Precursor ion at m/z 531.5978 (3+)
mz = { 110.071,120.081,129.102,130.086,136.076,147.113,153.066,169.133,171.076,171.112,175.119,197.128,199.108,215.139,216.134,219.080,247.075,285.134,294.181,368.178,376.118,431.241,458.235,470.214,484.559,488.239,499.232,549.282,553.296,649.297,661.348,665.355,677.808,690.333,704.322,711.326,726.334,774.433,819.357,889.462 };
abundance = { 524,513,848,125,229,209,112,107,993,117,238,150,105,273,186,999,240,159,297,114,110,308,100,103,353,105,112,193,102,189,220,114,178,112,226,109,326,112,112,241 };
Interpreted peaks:
147.113,y1
294.181,y2
431.241,y3
661.348,y5
774.433,y6
889.462,y7
247.075,b2
376.118,b3
704.322,b6
819.357,b7
129.102,y1-H2O
130.086,y1-NH3
219.080,a2
216.134,int(SK)
285.134,int(HF)
368.178,int(MVH)
110.071,imm. H
120.081,imm. F
Putative peptide: DMELSKDIMVHFK
Confidence: very strong, 99%
Not ruled out: none close
Formula: C70H113N17O21S2 | Monoisotopic mass: 1591.7738 Da | Bonds covered: 8 of 12 | Protein: Cullin-4A (Cul4a, Q3TCH7) | Residues: 497-509 | Observed mass: 1591.772 Da

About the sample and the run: The origin of the sample is Mus musculus. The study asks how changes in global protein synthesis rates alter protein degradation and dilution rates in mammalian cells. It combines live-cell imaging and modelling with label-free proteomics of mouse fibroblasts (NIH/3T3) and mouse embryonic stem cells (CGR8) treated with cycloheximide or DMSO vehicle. enzyme=trypsin. Mass spectrometer Orbitrap Exploris 480, fragmentation HCD.